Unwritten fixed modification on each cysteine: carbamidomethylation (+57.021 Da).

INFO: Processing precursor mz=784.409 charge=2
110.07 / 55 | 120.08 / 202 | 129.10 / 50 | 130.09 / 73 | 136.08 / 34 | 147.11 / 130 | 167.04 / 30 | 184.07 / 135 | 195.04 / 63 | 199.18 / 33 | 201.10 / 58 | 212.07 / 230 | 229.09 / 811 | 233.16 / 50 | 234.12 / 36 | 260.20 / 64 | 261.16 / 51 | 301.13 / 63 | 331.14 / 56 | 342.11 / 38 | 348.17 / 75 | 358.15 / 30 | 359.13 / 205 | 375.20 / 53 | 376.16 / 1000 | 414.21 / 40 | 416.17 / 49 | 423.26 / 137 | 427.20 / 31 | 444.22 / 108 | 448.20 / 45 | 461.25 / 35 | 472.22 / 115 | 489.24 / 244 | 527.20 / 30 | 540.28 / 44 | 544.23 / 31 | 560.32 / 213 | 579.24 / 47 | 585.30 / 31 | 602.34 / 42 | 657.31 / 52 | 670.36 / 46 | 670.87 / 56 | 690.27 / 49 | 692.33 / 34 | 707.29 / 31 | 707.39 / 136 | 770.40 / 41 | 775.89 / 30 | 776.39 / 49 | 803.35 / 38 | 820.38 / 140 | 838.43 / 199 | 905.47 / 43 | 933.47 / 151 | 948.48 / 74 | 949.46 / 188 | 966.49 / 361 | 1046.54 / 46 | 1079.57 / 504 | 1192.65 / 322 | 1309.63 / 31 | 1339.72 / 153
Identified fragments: 110.07 = imm(H) | 120.08 = imm(F) | 129.10 = y1-H2O+ | 130.09 = y1-NH3+ | 136.08 = imm(Y) | 147.11 = y1+ | 201.10 = a2+ | 212.07 = b2-NH3+ | 229.09 = b2+ | 233.16 = FL-CO internal | 260.20 = y2+ | 261.16 = FL internal | 301.13 = HY internal | 348.17 = a3+ | 358.15 = b3-H2O+ | 359.13 = b3-NH3+ | 375.20 = NFL internal | 376.16 = b3+ | 414.21 = HYI internal | 416.17 = MFH internal | 423.26 = y3+ | 448.20 = FHY internal | 461.25 = a4+ | 472.22 = b4-NH3+ | 489.24 = b4+ | 540.28 = y8++ | 544.23 = QMFH internal | 560.32 = y4+ | 579.24 = MFHY internal | 585.30 = b5-NH3+ | 670.36 = y10++ | 670.87 = y10++ iso1 | 775.89 = parent-NH3++ | 776.39 = parent-NH3++ iso1 | 838.43 = y6+ | 949.46 = y7-NH3+ | 966.49 = y7+ | 1079.57 = y8+ | 1192.65 = y9+ | 1339.72 = y10+
Potential peptides:
1. NNFLIQMFHYIK: 99%
PTMs: none
Molecular formula: C75H110N18O17S
Theoretical neutral mass: 1566.8017 Da
Intensity explained: 81%
From protein: Aspartoacylase (ASPA, P45381)
Position in protein: 133-144
Residues the ladder does not order: M7-F8

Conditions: This one is from Homo sapiens. Enzyme: trypsin. Acquired with HCD fragmentation.